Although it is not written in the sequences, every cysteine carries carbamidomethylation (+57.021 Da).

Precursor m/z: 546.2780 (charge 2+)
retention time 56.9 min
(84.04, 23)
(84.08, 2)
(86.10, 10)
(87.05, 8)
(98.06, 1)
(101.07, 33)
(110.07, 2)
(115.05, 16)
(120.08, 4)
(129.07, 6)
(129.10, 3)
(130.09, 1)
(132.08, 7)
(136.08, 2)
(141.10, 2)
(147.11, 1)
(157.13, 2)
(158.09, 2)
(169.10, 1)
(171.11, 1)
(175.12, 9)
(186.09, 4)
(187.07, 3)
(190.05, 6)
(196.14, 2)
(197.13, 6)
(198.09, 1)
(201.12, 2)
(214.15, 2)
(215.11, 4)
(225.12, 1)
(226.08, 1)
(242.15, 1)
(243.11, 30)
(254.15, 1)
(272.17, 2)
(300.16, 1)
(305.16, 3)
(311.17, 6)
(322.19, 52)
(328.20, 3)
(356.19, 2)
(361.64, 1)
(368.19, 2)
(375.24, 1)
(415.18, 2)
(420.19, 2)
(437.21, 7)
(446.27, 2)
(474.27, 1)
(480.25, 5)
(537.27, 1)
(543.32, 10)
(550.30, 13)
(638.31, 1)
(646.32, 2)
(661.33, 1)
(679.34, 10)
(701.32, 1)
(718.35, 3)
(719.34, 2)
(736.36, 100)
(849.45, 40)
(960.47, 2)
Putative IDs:
* GGQIGELDFR (99%)
Explained intensity: 84% | Cleavages seen: 8 of 9 | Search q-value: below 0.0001 | From protein: Zeta-carotene desaturase (KIW84_063968, A0A9D5A5I4) | Position in protein: 158-167 | Species: Pisum sativum | Neutral mass: 1090.541 Da
Assigned peaks:
* 175.12 = y1
* 322.19 = y2
* 437.21 = y3
* 550.30 = y4
* 679.34 = y5
* 736.36 = y6
* 849.45 = y7
* 115.05 = b2
* 243.11 = b3
* 356.19 = b4
* 158.09 = y1-NH3
* 305.16 = y2-NH3
* 420.19 = y3-NH3
* 661.33 = y5-H2O
* 718.35 = y6-H2O
* 719.34 = y6-NH3
* 960.47 = y8-NH3
* 480.25 = y8-H2O²⁺
* 226.08 = b3-NH3
* 638.31 = b7-NH3
* 87.05 = a2
* 215.11 = a3
* 328.20 = a4
* 537.27 = precursor-H2O²⁺
* 171.11 = int. IG
* 186.09 = int. GQ
* 187.07 = int. GE
* 214.15 = int. QI-CO
* 242.15 = int. QI
* 300.16 = int. IGE
* 415.18 = int. GELD
* 84.04 = E-H2O immonium
* 86.10 = L/I immonium
* 101.07 = Q immonium
* 120.08 = F immonium

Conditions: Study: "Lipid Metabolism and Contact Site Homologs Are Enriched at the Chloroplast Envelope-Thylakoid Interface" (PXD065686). This one is from Lathyrus oleraceus. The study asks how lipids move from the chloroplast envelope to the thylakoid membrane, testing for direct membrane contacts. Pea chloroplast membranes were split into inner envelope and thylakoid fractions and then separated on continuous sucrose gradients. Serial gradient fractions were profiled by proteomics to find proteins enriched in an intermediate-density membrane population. Experimental condition: material: chloroplast membrane fraction; extract: sucrose gradient membrane fraction, in-gel tryptic digest. Digested with trypsin. Instrument for these spectra: Orbitrap Eclipse.